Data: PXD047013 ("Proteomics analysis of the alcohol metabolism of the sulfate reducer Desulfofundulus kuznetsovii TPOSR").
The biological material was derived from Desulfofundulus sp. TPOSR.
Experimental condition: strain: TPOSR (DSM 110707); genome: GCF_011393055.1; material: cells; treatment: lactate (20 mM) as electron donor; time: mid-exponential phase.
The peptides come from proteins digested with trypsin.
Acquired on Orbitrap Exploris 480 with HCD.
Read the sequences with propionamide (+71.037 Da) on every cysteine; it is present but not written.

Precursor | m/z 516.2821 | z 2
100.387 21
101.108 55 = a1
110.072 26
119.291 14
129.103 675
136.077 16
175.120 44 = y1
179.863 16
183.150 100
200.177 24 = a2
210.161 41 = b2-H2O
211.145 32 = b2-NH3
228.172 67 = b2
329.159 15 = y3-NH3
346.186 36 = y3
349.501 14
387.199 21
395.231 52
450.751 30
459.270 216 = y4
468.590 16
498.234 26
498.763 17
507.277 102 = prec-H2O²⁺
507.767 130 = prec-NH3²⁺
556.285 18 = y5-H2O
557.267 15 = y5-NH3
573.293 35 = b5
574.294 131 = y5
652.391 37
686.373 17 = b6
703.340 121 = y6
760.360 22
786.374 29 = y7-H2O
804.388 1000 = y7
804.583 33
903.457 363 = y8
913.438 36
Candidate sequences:
#1 KVTEDIGNR - 99%
Modifications: none; Theoretical neutral mass: 1030.5407 Da; Error: +8.6 ppm; Precursor neutral mass: 1030.550 Da